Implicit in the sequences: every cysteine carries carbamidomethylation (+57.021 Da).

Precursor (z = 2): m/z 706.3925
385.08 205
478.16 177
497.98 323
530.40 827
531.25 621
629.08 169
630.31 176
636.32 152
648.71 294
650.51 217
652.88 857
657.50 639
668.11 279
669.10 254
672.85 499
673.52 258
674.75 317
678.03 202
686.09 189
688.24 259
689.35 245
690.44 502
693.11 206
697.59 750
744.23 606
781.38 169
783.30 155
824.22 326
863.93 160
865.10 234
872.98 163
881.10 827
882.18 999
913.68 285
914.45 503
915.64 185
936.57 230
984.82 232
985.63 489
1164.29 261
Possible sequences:
- IAELAGLN[Deamidated]VPANTK (toss-up, 45%)
- IAELAGLNVPAN[Deamidated]TK (long shot, 30%)
Too few site-determining ions to place the modification firmly.
Fragment assignments (top candidate):
b5 497.98
y6 629.08
b7 668.11
p-H2O++ 697.59
y7 744.23
b8 783.30
b9 882.18
y9 914.45
y9 isotope 915.64
y10 985.63
b12 1164.29

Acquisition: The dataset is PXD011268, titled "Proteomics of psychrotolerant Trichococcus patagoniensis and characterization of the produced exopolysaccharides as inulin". Material from Trichococcus patagoniensis was analysed. The sample: strain: DSM 18806T; material: cells; treatment: growth at 30 °C; extract: French press lysate, in-gel tryptic digest; fraction: gel slice a. Digest: trypsin. Instrument: LTQ Orbitrap, CID. Fragment tolerance: 0.5 m/z.